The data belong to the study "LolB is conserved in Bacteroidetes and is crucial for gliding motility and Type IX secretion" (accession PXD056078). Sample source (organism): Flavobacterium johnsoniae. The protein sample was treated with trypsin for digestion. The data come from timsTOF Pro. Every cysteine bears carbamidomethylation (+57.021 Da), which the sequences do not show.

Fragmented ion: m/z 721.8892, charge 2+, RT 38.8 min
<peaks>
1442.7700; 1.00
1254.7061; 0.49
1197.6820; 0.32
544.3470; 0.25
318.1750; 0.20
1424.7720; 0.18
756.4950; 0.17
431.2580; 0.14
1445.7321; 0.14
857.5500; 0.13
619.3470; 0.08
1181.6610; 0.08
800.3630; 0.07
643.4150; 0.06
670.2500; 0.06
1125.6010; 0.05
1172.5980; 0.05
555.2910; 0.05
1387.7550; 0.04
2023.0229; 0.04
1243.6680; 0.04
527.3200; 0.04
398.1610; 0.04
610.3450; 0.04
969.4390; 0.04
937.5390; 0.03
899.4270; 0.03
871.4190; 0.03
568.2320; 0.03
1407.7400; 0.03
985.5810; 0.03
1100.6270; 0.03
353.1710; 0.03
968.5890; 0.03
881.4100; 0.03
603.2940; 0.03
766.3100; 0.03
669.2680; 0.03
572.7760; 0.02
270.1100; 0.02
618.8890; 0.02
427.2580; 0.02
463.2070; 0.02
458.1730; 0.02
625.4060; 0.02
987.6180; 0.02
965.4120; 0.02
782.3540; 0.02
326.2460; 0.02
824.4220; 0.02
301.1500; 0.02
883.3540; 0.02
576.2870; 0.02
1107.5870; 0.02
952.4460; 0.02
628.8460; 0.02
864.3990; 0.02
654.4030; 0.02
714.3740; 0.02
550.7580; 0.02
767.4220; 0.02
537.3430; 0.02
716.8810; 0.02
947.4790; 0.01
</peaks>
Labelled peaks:
y3 +NGK 318.1750
y4 +I 431.2580
y5 +L 544.3470
y6 +V 643.4150
y7 +L 756.4950
y8 +T 857.5500
y10 +DQ 1100.6270
y11 +P 1197.6820
y12 +G 1254.7061
b5 458.1730
b8 +QTL 800.3630
b9 +V 899.4270
b11 +LI 1125.6010
y3-NH3 301.1500
y5-NH3 527.3200
y9-NH3 968.5890
y12-NH3^2 619.3470
b7-H2O 669.2680
b7-NH3 670.2500
b8-H2O 782.3540
b9-H2O 881.4100
b11-H2O 1107.5870
precursor 1442.7700
internal-GPD 270.1100
internal-LVL 326.2460
Suggested sequence: GMGPDQTLVLINGK
Chance of being right: 0.99
Mods: none
Molecular formula: C62H107N17O20S
Error: +2.7 ppm
Share of listed intensity explained: 71%
Bond coverage: 10 of 13
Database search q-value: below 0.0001
From protein: Iron complex outermembrane recepter protein (SAMN05444388_105210, A0A1M5P2F0)
Position in protein: 208-221
Precursor neutral mass: 1441.764 Da
Residues the ladder does not order: G1-M2, N12-K14